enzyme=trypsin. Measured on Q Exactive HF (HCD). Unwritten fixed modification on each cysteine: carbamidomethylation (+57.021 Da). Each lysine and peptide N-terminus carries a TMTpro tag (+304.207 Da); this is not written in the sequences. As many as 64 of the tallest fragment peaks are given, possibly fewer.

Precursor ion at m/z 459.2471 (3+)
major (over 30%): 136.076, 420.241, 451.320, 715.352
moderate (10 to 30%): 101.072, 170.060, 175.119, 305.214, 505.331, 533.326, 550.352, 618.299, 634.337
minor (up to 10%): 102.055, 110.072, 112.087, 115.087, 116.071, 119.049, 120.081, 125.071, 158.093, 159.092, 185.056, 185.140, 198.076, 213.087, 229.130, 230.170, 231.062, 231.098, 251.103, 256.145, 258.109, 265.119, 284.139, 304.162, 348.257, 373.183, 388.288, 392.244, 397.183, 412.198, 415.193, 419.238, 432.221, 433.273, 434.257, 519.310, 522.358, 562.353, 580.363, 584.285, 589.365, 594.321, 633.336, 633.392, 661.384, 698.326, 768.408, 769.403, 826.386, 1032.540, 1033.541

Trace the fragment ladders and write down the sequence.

Precursor at m/z 459.2471 and 3+, hence neutral mass 1374.719 Da.

y series (read from the C-terminus; start 19.018, water plus a proton):
y1 175.119: +156.101 = R
y2 304.162: +129.043 = E
y3 432.221: +128.059 = Q
y4 618.299: +186.078 = W
y5 715.352: +97.053 = P
Last y ion to whole peptide (MH+): 660.37 = a gap that this step does not resolve

Starting from a proton (1.007), the b series reads from the N-terminus:
b1 420.241: +419.234 = D with the terminal +304.21
b2 533.326: +113.085 = L/I
b3 661.384: +128.058 = Q

The peptide assignment is DIQPWQER, for which the calculated mass is 1374.722 Da. Telling L from I takes more than these masses.

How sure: confident
Matched peaks:
175.12 y1
304.16 y2
432.22 y3
618.30 y4
715.35 y5
420.24 b1
533.33 b2
661.38 b3
158.09 y1-17
415.19 y3-17
698.33 y5-17
826.39 y6-17
392.24 a1
505.33 a2
633.39 a3
256.15 PW-28 internal
258.11 QE internal
284.14 PW internal
412.20 QPW internal
101.07 immonium Q
102.06 immonium E
112.09 immonium R-17
159.09 immonium W
305.21 cleaved tag